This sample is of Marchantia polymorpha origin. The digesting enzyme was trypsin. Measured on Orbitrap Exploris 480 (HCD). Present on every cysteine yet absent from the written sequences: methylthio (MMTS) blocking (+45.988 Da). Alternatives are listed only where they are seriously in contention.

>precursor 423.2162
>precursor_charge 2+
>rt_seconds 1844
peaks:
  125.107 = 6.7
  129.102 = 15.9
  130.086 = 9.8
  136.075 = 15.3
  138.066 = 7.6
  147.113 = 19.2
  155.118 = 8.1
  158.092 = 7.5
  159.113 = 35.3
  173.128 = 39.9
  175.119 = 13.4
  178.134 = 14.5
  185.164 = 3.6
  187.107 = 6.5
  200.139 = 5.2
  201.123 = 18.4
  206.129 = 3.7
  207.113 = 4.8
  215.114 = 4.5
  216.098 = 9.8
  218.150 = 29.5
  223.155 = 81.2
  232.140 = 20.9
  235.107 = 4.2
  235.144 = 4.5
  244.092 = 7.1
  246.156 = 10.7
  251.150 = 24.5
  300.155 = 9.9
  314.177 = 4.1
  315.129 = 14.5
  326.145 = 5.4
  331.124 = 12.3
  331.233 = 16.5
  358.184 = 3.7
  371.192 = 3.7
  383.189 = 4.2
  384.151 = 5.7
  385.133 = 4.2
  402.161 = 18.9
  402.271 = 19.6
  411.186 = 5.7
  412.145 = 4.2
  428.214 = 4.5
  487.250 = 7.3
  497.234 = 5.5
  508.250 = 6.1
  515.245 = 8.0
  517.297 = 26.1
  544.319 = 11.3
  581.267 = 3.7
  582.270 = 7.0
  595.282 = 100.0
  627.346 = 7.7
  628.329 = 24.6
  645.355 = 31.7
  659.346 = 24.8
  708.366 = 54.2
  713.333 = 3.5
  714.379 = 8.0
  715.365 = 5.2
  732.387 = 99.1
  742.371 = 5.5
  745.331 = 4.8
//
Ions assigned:
y1-NH3	158.092
y1	175.119
y2-NH3	215.114
a2	223.155
y2	232.140
b2	251.150
y4	508.250
y5	595.282
y6	708.366
Proposed peptide: HISFEGR (prob. 0.98)
Modified residues: none
Chemical formula: C37H56N12O11
Calculated monoisotopic mass: 844.4192 Da
Error: -1.5 ppm
Share of listed intensity explained: 31%
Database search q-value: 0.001